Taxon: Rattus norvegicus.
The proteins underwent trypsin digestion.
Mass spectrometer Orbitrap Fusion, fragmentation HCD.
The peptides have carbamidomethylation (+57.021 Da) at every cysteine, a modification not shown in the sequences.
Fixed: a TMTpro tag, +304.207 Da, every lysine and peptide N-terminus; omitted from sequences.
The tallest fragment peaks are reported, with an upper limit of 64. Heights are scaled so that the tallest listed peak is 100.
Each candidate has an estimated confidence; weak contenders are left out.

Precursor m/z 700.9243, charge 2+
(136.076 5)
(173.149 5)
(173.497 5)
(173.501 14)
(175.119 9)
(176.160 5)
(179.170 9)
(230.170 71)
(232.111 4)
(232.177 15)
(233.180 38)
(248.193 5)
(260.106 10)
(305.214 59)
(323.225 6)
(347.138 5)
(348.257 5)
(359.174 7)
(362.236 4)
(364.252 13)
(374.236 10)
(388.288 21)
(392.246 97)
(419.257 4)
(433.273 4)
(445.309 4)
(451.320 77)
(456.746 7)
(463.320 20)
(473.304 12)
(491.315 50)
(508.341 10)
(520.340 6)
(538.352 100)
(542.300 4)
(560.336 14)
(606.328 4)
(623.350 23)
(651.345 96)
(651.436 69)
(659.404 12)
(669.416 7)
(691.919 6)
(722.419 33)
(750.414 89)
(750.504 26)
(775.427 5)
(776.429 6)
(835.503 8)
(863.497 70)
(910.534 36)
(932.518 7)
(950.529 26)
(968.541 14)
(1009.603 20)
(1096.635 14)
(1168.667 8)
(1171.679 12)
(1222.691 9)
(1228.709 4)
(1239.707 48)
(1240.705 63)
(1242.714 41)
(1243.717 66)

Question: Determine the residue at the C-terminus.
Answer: That is lysine (K).

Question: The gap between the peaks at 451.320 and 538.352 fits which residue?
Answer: Observed difference: 87.032. Matching residue: serine (S). Residue mass: 87.032.

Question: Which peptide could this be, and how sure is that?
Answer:
1) SVCVLSK, 0.99

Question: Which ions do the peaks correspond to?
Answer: 451.320 y1 | 538.352 y2 | 651.436 y3 | 750.504 y4 | 910.534 y5 | 1009.603 y6 | 392.246 b1 | 491.315 b2 | 651.345 b3 | 750.414 b4 | 863.497 b5 | 950.529 b6 | 520.340 y2-H2O | 473.304 b2-H2O | 932.518 b6-H2O | 364.252 a1 | 463.320 a2 | 623.350 a3 | 722.419 a4 | 835.503 a5 | 691.919 p-H2O^2 | 232.111 int. VC-CO | 260.106 int. VC | 359.174 int. VCV | 305.214 intact tag

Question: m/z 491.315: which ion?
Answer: The annotation at m/z 491.315 is b2, which stands for the first 2 residues (SV), charge 1+.

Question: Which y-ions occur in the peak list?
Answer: y1, y2, y3, y4, y5 and y6.

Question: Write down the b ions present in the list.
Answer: b1, b2, b3, b4, b5 and b6.

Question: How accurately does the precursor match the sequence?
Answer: That is an error of -1.0 ppm, since the calculated m/z is 700.9250.